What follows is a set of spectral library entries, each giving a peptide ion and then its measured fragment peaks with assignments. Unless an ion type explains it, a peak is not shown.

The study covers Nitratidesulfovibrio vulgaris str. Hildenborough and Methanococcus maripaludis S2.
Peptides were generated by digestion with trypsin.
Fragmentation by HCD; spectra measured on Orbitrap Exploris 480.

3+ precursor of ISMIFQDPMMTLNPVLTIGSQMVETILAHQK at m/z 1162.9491
104.053	44	immonium M
120.081	13	immonium F
169.134	13	internal-PV-CO
197.129	11	internal-PV
201.125	15	b2+
217.138	13	internal-MI-CO
219.081	10	internal-SM
229.101	7	internal-PM
233.166	9	internal-IF-CO
244.093	8	internal-QD
245.132	7	internal-MI
261.161	12	internal-IF
275.173	9	y2+
276.136	15	internal-FQ
310.213	8	internal-PVL
311.173	8	internal-NPV
314.155	100	b3-H2O+
332.165	73	b3+
360.143	7	internal-PMM
389.220	11	internal-IFQ
391.163	30	internal-FQD
412.231	30	y3+
417.255	40	a4+
445.250	41	b4+
479.234	25	internal-SMIF
483.270	29	y4+
504.248	15	internal-IFQD
564.324	9	a5+
592.320	15	b5+
596.354	31	y5+
688.320	31	internal-PMMTLN
709.440	9	y6+
720.378	14	b6+
828.443	7	y15++
835.404	33	b7+
939.531	25	y8+
983.051	20	y18++
983.552	28	y18++ iso1
1038.599	21	y9+
1040.071	8	y19++
1040.577	13	y19++ iso1
1063.505	6	b9+
1147.137	6	y21++
1147.639	12	y21++ iso1
1169.639	19	y10+
1326.712	32	y24++
1384.730	47	y12+
1439.749	6	y26-NH3++
1440.250	13	y26-NH3++ iso1
1441.752	67	y13+
1554.843	18	y14+
1655.894	22	y15+
1965.094	14	y18+
Match probability: 90%

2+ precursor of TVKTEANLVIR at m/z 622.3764
101.108	1	immonium K
173.129	39	a2+
175.120	11	y1+
201.124	11	b2+
228.172	3	internal-VK
230.151	2	internal-KT
271.179	1	y2-NH3+
288.204	2	y2+
329.221	4	b3+
387.272	3	y3+
430.270	6	b4+
513.312	7	y9-H2O++
513.806	13	y9-NH3++
522.316	80	y9++
541.303	2	b5-H2O+
571.852	5	y10++
613.370	12	prec-H2O++
614.406	7	y5+
685.440	22	y6+
814.482	37	y7+
897.519	14	y8-H2O+
898.505	5	y8-NH3+
915.530	100	y8+
1025.623	2	y9-H2O+
1043.625	44	y9+
Match probability: 99%

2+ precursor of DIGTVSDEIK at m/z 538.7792
102.055	5	immonium E
129.102	50	y1-H2O+
130.087	9	y1-NH3+
147.113	17	y1+
201.124	100	a2+
229.118	15	b2+
258.147	3	a3+
260.197	7	y2+
286.142	4	b3+
332.110	3	internal-SDE
369.177	3	b4-H2O+
371.233	3	y3-H2O+
415.717	5	y8-H2O++
431.177	4	internal-VSDE
504.267	4	y4+
591.295	20	y5+
690.371	15	y6+
791.416	8	y7+
830.424	14	y8-H2O+
848.439	71	y8+
Match probability: 99%

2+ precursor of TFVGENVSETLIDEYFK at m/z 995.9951
102.055	4	immonium E
120.081	13	immonium F
129.102	18	y1-H2O+
130.086	5	y1-NH3+
136.076	8	immonium Y
147.113	11	y1+
157.097	4	internal-VG
186.124	5	internal-NV-CO
187.072	5	internal-GE
214.118	3	internal-NV
215.140	3	internal-TL
219.149	4	internal-FV-CO
221.129	76	a2+
244.093	4	internal-EN
247.145	3	internal-FV
249.124	89	b2+
286.140	9	internal-VGE
294.182	14	y2+
301.115	12	internal-GEN
348.193	14	b3+
400.183	20	internal-VGEN
405.214	8	b4+
431.213	3	internal-SETL
457.248	15	y3+
506.258	4	y8-NH3++
516.242	7	b5-H2O+
534.260	6	b5+
568.273	4	y4-H2O+
586.289	21	y4+
630.291	10	b6-H2O+
631.276	13	b6-NH3+
648.298	11	b6+
683.310	3	y5-H2O+
701.316	37	y5+
719.370	3	a7+
730.350	9	b7-NH3+
747.370	17	b7+
814.399	25	y6+
816.385	3	b8-H2O+
863.423	5	y15-NH3++
927.490	15	y7+
986.987	4	prec-H2O++
987.495	7	prec-H2O++ iso1
1028.533	26	y8+
1139.558	5	y9-H2O+
1157.576	19	y9+
1159.557	4	b11-H2O+
1226.604	6	y10-H2O+
1244.608	100	y10+
1343.682	21	y11+
1457.722	25	y12+
1586.773	6	y13+
1626.747	3	y14-NH3+
1643.796	28	y14+
Match probability: 99%

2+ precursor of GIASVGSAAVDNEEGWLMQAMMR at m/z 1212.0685
143.119	27	a2+
159.077	8	internal-AS
171.114	31	b2+
175.120	37	y1+
242.151	29	b3+
244.131	6	internal-SVG
287.137	15	internal-GSAA
306.161	36	y2+
311.173	58	b4-H2O+
315.167	23	internal-ASVG
329.184	40	b4+
400.260	16	a5+
410.243	43	b5-H2O+
428.251	9	b5+
437.203	50	y3+
467.263	15	b6-H2O+
485.271	9	b6+
508.239	74	y4+
554.297	25	b7-H2O+
572.308	11	b7+
625.334	38	b8-H2O+
636.300	72	y5+
643.347	20	b8+
686.385	8	a9+
696.370	30	b9-H2O+
714.380	26	b9+
767.338	97	y6+
795.438	13	b10-H2O+
813.454	10	b10+
880.426	94	y7+
928.490	6	b11+
1066.502	29	y8+
1123.527	90	y9+
1171.567	6	b13+
1252.571	68	y10+
1381.619	36	y11+
1495.659	55	y12+
1593.664	8	y13-NH3+
1610.692	100	y13+
1709.769	55	y14+
1780.803	52	y15+
1851.832	24	y16+
1938.880	13	y17+
1995.866	32	y18+
Match probability: 99%

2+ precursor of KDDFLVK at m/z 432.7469
101.108	5	a1+
120.081	18	immonium F
129.102	100	y1-H2O+
130.087	52	y1-NH3+
147.113	74	y1+
244.131	6	b2+
246.182	19	y2+
341.149	4	b3-H2O+
342.133	5	b3-NH3+
359.269	4	y3+
376.187	6	internal-DFL
378.130	23	internal-DDF
423.743	4	prec-H2O++
424.233	50	prec-NH3++
489.199	16	b4-NH3+
491.212	14	internal-DDFL
506.227	12	b4+
506.338	9	y4+
591.313	9	a5+
602.284	16	b5-NH3+
619.308	25	b5+
621.365	12	y5+
690.384	9	a6+
718.378	12	b6+
736.390	61	y6+
Match probability: 99%